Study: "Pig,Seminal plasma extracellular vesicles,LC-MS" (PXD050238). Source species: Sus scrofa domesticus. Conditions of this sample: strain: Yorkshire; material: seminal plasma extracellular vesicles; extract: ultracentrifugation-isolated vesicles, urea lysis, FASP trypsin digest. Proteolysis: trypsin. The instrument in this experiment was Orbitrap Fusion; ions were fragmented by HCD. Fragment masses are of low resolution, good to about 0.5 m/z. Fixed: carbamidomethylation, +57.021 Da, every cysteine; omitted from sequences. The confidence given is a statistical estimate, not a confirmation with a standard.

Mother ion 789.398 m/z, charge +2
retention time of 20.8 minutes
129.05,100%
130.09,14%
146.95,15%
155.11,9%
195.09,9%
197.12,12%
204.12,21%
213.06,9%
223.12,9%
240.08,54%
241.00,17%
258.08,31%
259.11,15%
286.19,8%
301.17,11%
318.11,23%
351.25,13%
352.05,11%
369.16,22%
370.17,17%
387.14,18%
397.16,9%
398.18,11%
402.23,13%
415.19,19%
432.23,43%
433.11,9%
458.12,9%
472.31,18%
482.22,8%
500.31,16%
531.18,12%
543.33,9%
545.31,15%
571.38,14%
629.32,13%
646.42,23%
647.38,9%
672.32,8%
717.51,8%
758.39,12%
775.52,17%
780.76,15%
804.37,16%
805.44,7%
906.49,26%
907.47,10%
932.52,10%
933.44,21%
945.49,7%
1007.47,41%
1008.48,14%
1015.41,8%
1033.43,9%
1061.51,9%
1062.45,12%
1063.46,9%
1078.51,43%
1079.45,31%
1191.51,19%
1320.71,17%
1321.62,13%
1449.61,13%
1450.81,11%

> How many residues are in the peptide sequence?
14 residues long.

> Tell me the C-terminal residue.
Lysine (K)

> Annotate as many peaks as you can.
{"146.95": "y1 +K", "204.12": "y2 +G", "318.11": "y3 +N", "432.23": "y4 +N", "545.31": "y5 +I", "646.42": "y6 +T", "775.52": "y7 +E", "906.49": "y8 +M", "1007.47": "y9 +T", "1078.51": "y10 +A", "1191.51": "y11 +I", "1320.71": "y12 +E", "1449.61": "y13 +E", "258.08": "b2 +KE", "387.14": "b3 +E", "500.31": "b4 +I", "571.38": "b5 +A", "672.32": "b6 +T", "932.52": "b8 +ME", "1033.43": "b9 +T", "129.05": "y1-18", "301.17": "y3-17", "415.19": "y4-17", "629.32": "y6-17", "758.39": "y7-17", "1061.51": "y10-17", "240.08": "b2-18", "369.16": "b3-18", "482.22": "b4-18", "1015.41": "b9-18", "472.31": "a4", "543.33": "a5", "433.11": "y4 isotope", "647.38": "y6 isotope", "907.47": "y8 isotope", "1008.48": "y9 isotope", "1079.45": "y10 isotope", "1321.62": "y12 isotope", "1450.81": "y13 isotope"}

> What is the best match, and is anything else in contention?
KEEIATMETINNGK
Match probability: 99%

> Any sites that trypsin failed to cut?
The count is 1, after K1.

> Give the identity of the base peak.
Ion: y1-18. m/z: 129.05. Corresponds to the last residue (K), charge 1+ after loss of water.

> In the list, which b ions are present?
b2, b3, b4, b5, b6, b8 and b9.